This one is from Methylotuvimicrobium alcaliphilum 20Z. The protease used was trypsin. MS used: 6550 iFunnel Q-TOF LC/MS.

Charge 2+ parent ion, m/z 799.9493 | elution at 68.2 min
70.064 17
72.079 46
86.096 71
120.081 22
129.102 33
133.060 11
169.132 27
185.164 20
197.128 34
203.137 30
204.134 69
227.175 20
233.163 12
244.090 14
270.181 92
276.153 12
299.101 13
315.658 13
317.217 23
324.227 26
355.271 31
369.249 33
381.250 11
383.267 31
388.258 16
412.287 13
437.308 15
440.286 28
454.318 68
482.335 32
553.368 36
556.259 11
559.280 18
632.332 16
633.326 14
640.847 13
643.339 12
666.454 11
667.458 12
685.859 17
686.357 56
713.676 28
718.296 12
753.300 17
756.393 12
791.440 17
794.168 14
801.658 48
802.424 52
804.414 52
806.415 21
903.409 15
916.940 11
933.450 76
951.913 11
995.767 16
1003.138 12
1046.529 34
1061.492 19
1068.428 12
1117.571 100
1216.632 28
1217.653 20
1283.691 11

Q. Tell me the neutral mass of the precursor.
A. 1597.884 Da, calculated as (m/z − 1.00728) × 2.

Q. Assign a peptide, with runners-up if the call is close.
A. IGVLVALETADEALGK, probability 99%

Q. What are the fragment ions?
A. 72.079 V immonium; 86.096 L/I immonium; 129.102 y1-H2O; 204.134 y2; 270.181 b3; 317.217 y3; 355.271 a4; 369.249 internal-GVLV; 383.267 b4; 388.258 y4; 482.335 b5; 553.368 b6; 559.280 y11 2+; 632.332 y6; 666.454 b7; 791.440 prec-NH3 2+; 804.414 y8; 933.450 y9; 1046.529 y10; 1117.571 y11; 1216.632 y12

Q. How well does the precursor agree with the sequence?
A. The calculated m/z is 799.9536, so the error is -5.4 ppm.